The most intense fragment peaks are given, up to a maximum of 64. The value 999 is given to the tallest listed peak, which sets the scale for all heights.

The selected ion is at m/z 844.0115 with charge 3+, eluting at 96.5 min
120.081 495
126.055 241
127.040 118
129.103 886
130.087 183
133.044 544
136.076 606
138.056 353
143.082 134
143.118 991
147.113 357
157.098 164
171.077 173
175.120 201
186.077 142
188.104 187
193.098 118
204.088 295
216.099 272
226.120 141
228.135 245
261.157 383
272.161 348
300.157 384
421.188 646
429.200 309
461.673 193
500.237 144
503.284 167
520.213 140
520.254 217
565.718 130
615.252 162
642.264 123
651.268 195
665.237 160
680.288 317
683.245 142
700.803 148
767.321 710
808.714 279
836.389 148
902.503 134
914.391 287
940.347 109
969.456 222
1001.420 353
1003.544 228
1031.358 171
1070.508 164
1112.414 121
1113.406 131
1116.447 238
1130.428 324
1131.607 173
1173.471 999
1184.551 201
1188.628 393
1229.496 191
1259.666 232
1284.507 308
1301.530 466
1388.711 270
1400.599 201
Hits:
1. NTC(+57.02)GSYSTC(+57.02)VVQGDSFSC(+57.02)VC(+57.02)NK (firm)
Elemental formula: C100H156N30O39S4
Mass error: +3.9 ppm
Bonds covered: 15 of 21
Source protein: Nidogen (100286769, A0A8R2G7Q2)
Residues the ladder does not order: N1-T2, C3-Y6, S7-C9
Fragment assignments: 147.113 y(1), 261.157 y(2), 421.188 y(3), 520.254 y(4), 680.288 y(5), 767.321 y(6), 914.391 y(7), 1001.420 y(8), 1116.447 y(9), 1173.471 y(10), 1301.530 y(11), 651.268 y(11)++, 1400.599 y(12), 700.803 y(12)++, 216.099 b(2), 683.245 b(6), 1031.358 b(9), 1130.428 b(10), 1229.496 b(11), 129.103 y(1)-H2O, 130.087 y(1)-NH3, 1284.507 y(11)-NH3, 642.264 y(11)-H2O++, 665.237 b(6)-H2O, 1112.414 b(10)-H2O, 1113.406 b(10)-NH3, 188.104 a(2), 228.135 VQ internal, 120.081 imm(F), 133.044 imm(C(cam)), 136.076 imm(Y)

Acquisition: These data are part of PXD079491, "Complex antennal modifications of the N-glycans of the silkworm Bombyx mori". Species of origin: Bombyx mori. Sample conditions: extract: HILIC glycopeptide enrichment, trypsin in-solution digest. The digesting enzyme was trypsin. Spectra were acquired by HCD fragmentation; the instrument was Q Exactive HF.